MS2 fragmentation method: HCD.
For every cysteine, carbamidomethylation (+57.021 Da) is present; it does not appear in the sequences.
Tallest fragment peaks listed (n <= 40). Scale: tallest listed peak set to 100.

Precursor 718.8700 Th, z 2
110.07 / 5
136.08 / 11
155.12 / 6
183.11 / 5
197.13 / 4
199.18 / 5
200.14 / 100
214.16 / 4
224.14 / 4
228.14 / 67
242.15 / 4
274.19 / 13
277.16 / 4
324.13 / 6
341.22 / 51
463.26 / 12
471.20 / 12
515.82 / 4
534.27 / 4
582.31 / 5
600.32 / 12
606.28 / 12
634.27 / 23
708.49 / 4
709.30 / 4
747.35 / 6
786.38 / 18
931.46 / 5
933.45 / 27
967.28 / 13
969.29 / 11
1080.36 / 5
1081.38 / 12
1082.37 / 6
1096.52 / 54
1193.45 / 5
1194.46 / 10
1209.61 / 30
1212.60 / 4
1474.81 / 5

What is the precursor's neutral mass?
First m/z − 1.00728, then × 2: 1435.725 Da.

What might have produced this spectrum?
NLIYFGEHPLSF, 0.99

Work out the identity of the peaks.
200.14: a2 | 228.14: b2 | 1096.52: y9 | 341.22: b3 | 1209.61: y10 | 933.45: y8 | 786.38: y7 | 600.32: y5 | 471.20: FGEH internal | 463.26: y4 | 136.08: immonium Y | 324.13: GEH internal | 582.31: y5-H2O | 110.07: immonium H | 277.16: IY internal

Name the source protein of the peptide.
Transient receptor potential cation channel subfamily V member 5 (TRPV5, Q9NQA5), residues 158 to 169; the same sequence is also encoded elsewhere (other genes: 1).

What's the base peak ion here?
m/z 200.14 is labelled a2, which refers to the first 2 residues (NL), charge 1+, minus CO.

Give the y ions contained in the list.
y4, y5, y7, y8, y9 and y10.